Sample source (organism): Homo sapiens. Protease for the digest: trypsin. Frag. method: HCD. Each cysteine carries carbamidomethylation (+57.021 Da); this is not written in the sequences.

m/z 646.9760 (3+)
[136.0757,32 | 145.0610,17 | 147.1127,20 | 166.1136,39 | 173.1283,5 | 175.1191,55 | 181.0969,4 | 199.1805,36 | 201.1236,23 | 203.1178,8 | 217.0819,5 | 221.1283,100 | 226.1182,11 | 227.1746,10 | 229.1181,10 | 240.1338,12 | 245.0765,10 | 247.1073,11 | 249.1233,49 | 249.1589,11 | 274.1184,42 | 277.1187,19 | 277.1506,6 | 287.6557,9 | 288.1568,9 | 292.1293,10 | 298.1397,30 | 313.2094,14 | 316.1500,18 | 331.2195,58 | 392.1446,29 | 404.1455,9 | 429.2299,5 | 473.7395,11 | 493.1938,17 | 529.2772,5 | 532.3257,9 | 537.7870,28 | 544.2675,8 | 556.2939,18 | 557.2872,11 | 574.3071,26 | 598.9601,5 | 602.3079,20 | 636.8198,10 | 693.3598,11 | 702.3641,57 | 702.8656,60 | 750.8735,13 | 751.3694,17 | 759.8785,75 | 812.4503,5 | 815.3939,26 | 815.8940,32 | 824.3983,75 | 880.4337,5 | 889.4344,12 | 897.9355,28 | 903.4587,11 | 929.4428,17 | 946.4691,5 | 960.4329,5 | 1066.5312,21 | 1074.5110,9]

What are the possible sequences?
- [+43.0058]-TFEDISEKGSLDQDRR 99%

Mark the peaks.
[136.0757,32 [unknown] | 145.0610,17 [b1] | 147.1127,20 [unknown] | 166.1136,39 [y2^2] | 173.1283,5 [int. IS-CO] | 175.1191,55 [y1] | 181.0969,4 [unknown] | 199.1805,36 [unknown] | 201.1236,23 [int. IS] | 203.1178,8 [unknown] | 217.0819,5 [int. SE] | 221.1283,100 [unknown] | 226.1182,11 [unknown] | 227.1746,10 [unknown] | 229.1181,10 [int. DI] | 240.1338,12 [unknown] | 245.0765,10 [int. ED] | 247.1073,11 [unknown] | 249.1233,49 [int. FE-CO] | 249.1589,11 [unknown] | 274.1184,42 [b2-H2O] | 277.1187,19 [int. FE] | 277.1506,6 [unknown] | 287.6557,9 [y4^2] | 288.1568,9 [unknown] | 292.1293,10 [b2] | 298.1397,30 [int. DIS-H2O] | 313.2094,14 [y2-H2O] | 316.1500,18 [int. DIS] | 331.2195,58 [y2] | 392.1446,29 [int. FED] | 404.1455,9 [unknown] | 429.2299,5 [unknown] | 473.7395,11 [y8^2] | 493.1938,17 [unknown] | 529.2772,5 [y9-NH3^2] | 532.3257,9 [unknown] | 537.7870,28 [y9^2] | 544.2675,8 [unknown] | 556.2939,18 [y4-H2O] | 557.2872,11 [unknown] | 574.3071,26 [y4] | 598.9601,5 [y15^3] | 602.3079,20 [y10^2] | 636.8198,10 [y11-H2O^2] | 693.3598,11 [y12-H2O^2] | 702.3641,57 [y12^2] | 702.8656,60 [y12^2 isotope] | 750.8735,13 [y13-H2O^2] | 751.3694,17 [y13-NH3^2] | 759.8785,75 [y13^2] | 812.4503,5 [unknown] | 815.3939,26 [y14-H2O^2] | 815.8940,32 [y14-NH3^2] | 824.3983,75 [y14^2] | 880.4337,5 [unknown] | 889.4344,12 [unknown] | 897.9355,28 [y15^2] | 903.4587,11 [unknown] | 929.4428,17 [y8-NH3] | 946.4691,5 [y8] | 960.4329,5 [unknown] | 1066.5312,21 [unknown] | 1074.5110,9 [unknown]]